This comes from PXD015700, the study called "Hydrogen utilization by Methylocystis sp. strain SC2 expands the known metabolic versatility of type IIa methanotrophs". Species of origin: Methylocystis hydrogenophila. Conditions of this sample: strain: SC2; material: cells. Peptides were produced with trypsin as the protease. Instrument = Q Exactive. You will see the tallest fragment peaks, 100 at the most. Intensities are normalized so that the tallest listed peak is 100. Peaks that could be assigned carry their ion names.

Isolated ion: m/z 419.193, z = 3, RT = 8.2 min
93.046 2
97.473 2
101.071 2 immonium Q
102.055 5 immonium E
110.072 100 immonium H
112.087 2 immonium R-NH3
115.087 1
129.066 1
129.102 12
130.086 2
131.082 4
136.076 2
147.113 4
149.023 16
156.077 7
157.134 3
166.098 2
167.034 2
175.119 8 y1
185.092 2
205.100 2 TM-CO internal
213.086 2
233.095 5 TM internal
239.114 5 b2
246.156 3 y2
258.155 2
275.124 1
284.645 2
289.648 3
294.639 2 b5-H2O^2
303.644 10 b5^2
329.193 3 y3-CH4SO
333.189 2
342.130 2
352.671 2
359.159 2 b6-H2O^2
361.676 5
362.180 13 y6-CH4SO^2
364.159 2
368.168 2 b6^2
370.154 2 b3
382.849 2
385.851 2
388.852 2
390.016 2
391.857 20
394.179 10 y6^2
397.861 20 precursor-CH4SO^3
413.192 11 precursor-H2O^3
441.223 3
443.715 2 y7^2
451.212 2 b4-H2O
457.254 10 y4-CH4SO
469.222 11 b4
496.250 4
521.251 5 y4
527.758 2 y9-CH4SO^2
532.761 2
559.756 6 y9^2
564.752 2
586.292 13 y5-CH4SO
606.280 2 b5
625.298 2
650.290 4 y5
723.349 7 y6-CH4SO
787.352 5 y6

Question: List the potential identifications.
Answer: HTMVHEQM(+15.99)AR
ID confidence: very high

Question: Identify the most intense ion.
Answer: Assignment for m/z 110.072: immonium H, i.e. the immonium ion of histidine.

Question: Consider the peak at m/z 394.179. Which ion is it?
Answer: Ion: y6^2. m/z: 394.179. Corresponds to the last 6 residues (HEQMAR), charge 2+.

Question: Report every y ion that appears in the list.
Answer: y1, y2, y4, y5, y6, y7 and y9.

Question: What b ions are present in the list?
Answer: b2, b3, b4, b5 and b6.